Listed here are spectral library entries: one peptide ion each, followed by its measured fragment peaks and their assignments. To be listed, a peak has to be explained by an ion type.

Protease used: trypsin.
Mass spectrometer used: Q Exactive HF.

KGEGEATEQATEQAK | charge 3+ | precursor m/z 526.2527
129.1023 100 "y1-H2O" / 147.1127 15 "y1" / 501.2339 12 "b5" / 572.2691 11 "b6" / 647.3304 10 "y6" / 186.1236 10 "b2" /
576.2953 9 "y5" / 130.0863 8 "y1-NH3" / 802.3640 7 "b8" / 329.1824 7 "y3-NH3" / 169.0982 5 "b2-NH3" / 218.1501 5 "y2"
Match probability: 99%

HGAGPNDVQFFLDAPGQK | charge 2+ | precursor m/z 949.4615
429.2454 100 "y4" / 120.0813 39 "F immonium" / 195.0881 38 "b2" / 283.1399 33 "internal PGQ" / 500.2809 32 "y5" / 129.1024 31 "y1-H2O" /
248.1142 22 "b3-H2O" / 649.2663 21 "b7" / 258.1453 19 "y2-NH3" / 323.1454 16 "b4" / 332.1938 15 "y3" / 876.3992 14 "b9" /
155.0812 13 "internal GP" / 412.2196 13 "y4-NH3" / 257.1593 12 "y2-H2O" / 169.0970 12 "internal AP" / 147.1125 12 "y1" / 615.3149 12 "y6" /
411.2355 11 "y4-H2O" / 632.2538 11 "b7-NH3" / 266.1233 11 "b3" / 130.0862 9 "y1-NH3" / 875.4548 9 "y8" / 315.1700 9 "y3-NH3"
Match probability: 99%

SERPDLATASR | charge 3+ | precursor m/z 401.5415
585.2626 100 "b5" / 175.1192 97 "y1" / 434.2358 63 "y4" / 333.1870 26 "y3" / 245.1259 23 "y2-NH3" / 158.0928 20 "y1-NH3" /
262.1512 19 "y2" / 373.1829 19 "b3" / 505.2737 15 "y5" / 487.2650 14 "y5-H2O" / 189.0869 14 "a2"
Match probability: 99%

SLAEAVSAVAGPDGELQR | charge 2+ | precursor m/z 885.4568
602.3230 100 "y5" / 942.4584 96 "y9" / 871.4268 94 "y8" / 272.1237 59 "internal AEA" / 1199.6033 50 "y12" / 272.1598 40 "b3" /
454.2289 38 "b5-H2O" / 173.1286 38 "a2" / 201.0871 37 "internal AE" / 383.1924 35 "b4-H2O" / 1041.5270 32 "y10" / 201.1237 32 "b2" /
814.3997 31 "y7" / 175.1188 30 "y1" / 1298.6619 26 "y13" / 1112.5616 21 "y11" / 472.2384 20 "b5" / 416.2613 19 "y3" /
401.2052 18 "b4" / 254.1501 17 "b3-H2O" / 258.1454 14 "internal AVS" / 329.1813 13 "internal AVSA" / 444.2460 10 "a5" / 729.3696 9 "b8"
Match probability: 99%

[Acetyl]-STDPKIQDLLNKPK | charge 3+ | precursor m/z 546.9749
129.1022 100 "y1-H2O" / 244.1647 33 "y2" / 226.1551 28 "y2-H2O" / 213.0869 14 "b2-H2O" / 486.3046 13 "y4" / 130.0862 13 "y1-NH3" /
147.1128 12 "y1" / 130.0493 12 "b1" / 599.3860 8 "y5" / 955.5418 7 "y8" / 712.4817 7 "y6" / 372.2599 7 "y3" /
286.1436 6 "b5 2+"
Match probability: 98%